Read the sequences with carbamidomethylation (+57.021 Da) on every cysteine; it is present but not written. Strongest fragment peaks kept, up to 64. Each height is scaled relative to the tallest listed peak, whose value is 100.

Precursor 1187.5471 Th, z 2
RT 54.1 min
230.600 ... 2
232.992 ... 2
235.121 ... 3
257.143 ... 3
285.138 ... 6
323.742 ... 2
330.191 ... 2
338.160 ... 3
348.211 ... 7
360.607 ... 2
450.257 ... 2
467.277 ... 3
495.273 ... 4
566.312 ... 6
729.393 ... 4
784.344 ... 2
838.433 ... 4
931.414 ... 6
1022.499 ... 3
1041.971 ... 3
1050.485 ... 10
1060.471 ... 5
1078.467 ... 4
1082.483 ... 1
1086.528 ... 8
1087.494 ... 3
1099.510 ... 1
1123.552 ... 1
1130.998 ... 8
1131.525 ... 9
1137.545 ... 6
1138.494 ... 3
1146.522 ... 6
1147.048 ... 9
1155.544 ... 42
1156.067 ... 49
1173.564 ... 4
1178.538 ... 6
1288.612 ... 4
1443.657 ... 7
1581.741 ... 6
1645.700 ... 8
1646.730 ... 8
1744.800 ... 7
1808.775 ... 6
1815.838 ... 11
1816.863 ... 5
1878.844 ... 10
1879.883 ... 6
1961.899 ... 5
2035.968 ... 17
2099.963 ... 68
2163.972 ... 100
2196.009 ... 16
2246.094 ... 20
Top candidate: IPHFAYSDEIDM[Oxidation]TQLM[Oxidation]QFR
Assignment confidence: almost certain, 99%
Mods: oxidation on M12 and oxidation on M16
Chemical formula: C105H156N26O33S2
Theoretical neutral mass: 2373.0770 Da
Matched intensity: 62%
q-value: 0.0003
Protein: Dihydrolipoamide acetyltransferase component of pyruvate dehydrogenase complex (Dbct, Q9VXY3)
Taxon: Drosophila melanogaster
Order taken from the database: H3-F4, S7-D8, M12-T13, Q14-R19
What each peak is:
m/z 2163.972: y(17)
m/z 2099.963: y(17)-CH4SO
m/z 1155.544: b(10)-H2O
m/z 1815.838: y(15)-CH4SO
m/z 1050.485: y(17)-CH4SO++
m/z 1130.998: y(18)++
m/z 1086.528: y(8)
m/z 1646.730: b(14)-H2O
m/z 1645.700: y(13)
m/z 1744.800: y(14)-CH4SO
m/z 1443.657: y(11)
m/z 1808.775: y(14)
m/z 1178.538: precursor-H2O++
m/z 566.312: b(5)
m/z 285.138: int. HF
m/z 1137.545: y(9)-CH4SO
m/z 931.414: b(8)
m/z 1060.471: b(9)
m/z 495.273: b(4)
m/z 838.433: y(6)
m/z 1173.564: b(10)
m/z 235.121: int. PH
m/z 257.143: int. HF-CO
m/z 467.277: a(4)
m/z 330.191: b(3)-H2O
m/z 1082.483: y(17)++

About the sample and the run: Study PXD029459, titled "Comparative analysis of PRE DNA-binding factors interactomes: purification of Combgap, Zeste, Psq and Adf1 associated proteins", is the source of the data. Sample organism: Drosophila melanogaster. Proteins were digested with trypsin. Acquisition was done on Orbitrap Fusion Lumos.